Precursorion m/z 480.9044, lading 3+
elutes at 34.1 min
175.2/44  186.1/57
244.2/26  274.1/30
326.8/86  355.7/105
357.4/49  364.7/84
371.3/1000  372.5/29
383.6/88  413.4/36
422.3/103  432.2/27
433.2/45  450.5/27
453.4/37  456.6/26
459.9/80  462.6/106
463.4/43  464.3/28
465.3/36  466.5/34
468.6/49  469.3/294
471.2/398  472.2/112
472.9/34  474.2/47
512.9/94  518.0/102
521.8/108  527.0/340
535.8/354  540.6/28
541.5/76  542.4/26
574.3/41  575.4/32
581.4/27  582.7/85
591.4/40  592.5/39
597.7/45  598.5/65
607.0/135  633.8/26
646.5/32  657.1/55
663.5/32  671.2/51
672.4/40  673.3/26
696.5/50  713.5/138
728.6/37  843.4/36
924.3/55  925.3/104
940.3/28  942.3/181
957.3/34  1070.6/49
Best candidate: KYGM(ox)TMDNLPVR (favoured, 65%); alternatively KYGMTM(ox)DNLPVR (outside chance, 35%)
The fragments leave the site open.
Taxon: Magallana gigas
Labelled peaks for the first candidate: y3 (371.3), b9²⁺ (535.8), b9-H2O²⁺ (527.0), y6 (713.5), b6-H2O²⁺ (355.7), b7²⁺ (422.3), b6²⁺ (364.7), y5 (598.5), y11²⁺ (657.1), b9 (1070.6), y6²⁺ (357.4), b6 (728.6), b7 (843.4), b8 (957.3), y3 M+1 (372.5), y5-NH3 (581.4), b11²⁺ (633.8)

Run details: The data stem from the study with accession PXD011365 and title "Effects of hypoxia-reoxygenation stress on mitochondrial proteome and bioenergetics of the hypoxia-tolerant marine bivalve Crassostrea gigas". Source organism: Magallana gigas. Sample conditions: material: gill mitochondria. Digestion was done with trypsin. Tandem mass spectra were obtained by CID. Fragment tolerance: 0.5 m/z.